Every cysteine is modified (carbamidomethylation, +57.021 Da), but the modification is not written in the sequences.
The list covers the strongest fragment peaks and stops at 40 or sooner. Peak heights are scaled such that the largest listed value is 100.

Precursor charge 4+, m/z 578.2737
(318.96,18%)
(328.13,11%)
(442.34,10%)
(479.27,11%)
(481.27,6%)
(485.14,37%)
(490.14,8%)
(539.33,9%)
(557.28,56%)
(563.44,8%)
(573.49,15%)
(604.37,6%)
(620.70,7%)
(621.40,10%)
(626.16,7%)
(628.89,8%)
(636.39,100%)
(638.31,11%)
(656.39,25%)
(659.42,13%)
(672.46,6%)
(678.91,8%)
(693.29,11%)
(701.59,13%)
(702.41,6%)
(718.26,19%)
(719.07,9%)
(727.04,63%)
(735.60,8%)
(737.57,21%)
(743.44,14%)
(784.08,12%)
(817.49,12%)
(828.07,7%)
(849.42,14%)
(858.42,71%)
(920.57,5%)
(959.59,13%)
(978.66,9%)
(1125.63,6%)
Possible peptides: {"DRGIDVSDPDDFENVPGHGIR": "99%"}
Calculated monoisotopic mass: 2309.0673 Da
Precursor error: -0.7 ppm
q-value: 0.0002
Peak identities: y6 = 636.39, b8 = 858.42, y13 2+ = 727.04, b5 = 557.28, y13 3+ = 485.14, b6 = 656.39, y6 2+ = 318.96, b7 = 743.44, y8 = 849.42, b6-H2O = 638.31, b4 = 442.34, y9 = 978.66, y5 = 539.33, y10 2+ = 563.44, y7 = 735.60, y15 2+ = 828.07, y11 2+ = 620.70, y10 = 1125.63

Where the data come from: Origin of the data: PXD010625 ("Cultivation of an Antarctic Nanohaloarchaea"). Sample details: run type: fraction series; organism: Candidatus Nanohaloarchaeum antarcticus with Halorubrum lacusprofundi (enrichment co-culture); material: cells (whole cell protein extract); extract: SDS-PAGE gel slice, in-gel trypsin digest; fraction: gel slice 95-175 kDa. The sample was digested using trypsin. The instrument in this experiment was Orbitrap Fusion Lumos. Fragment m/z values are accurate only to about 0.5.